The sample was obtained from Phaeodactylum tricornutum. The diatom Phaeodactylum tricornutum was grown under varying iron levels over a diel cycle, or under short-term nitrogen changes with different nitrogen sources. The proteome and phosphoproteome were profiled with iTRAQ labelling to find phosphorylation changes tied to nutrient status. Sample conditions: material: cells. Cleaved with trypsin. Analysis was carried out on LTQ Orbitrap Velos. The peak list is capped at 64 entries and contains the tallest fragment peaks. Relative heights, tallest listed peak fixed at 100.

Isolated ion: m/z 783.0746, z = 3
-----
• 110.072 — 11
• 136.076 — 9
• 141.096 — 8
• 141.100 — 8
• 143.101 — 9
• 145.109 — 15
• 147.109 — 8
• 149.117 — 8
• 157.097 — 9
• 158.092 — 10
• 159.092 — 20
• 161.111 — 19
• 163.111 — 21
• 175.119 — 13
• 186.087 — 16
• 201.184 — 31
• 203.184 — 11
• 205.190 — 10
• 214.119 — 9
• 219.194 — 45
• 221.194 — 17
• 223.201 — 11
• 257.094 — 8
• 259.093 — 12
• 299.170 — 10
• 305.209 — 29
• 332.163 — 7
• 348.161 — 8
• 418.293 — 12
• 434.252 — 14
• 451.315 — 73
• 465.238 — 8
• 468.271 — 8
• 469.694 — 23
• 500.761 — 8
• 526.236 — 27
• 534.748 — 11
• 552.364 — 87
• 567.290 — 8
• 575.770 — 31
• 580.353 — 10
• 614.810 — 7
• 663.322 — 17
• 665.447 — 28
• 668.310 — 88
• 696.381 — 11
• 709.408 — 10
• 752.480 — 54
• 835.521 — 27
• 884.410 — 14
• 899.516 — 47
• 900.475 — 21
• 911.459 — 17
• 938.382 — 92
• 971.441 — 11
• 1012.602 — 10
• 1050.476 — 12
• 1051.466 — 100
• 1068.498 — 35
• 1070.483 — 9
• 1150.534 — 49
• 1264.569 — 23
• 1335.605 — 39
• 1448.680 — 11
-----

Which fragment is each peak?
158.09 internal-NA-CO, 186.09 internal-NA, 214.12 internal-VN, 299.17 internal-NAI, 305.21 intact tag, 332.16 internal-AIM[Oxidation], 434.25 b1, 451.32 y1, 552.36 y2, 663.32 b3, 665.45 y3, 752.48 y4, 835.52 y5-CH4SO, 899.52 y5, 900.48 y13^2, 938.38 b5, 1012.60 y6, 1051.47 b6, 1150.53 b7, 1264.57 b8, 1335.61 b9, 1448.68 b10

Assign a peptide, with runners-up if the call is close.
1. [iTRAQ8plex]-ENDC[Carbamidomethyl]DLVNAIM[Oxidation]SLTK[iTRAQ8plex] - very strong, 99%

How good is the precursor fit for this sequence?
The deviation from the calculated m/z of 783.0746 is 0.0 ppm.

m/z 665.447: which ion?
For m/z 665.447, the assignment is y3: the last 3 residues (LTK), charge 1+.

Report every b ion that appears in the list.
b1, b3, b5, b6, b7, b8, b9 and b10.

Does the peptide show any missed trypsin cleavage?
Count: 0.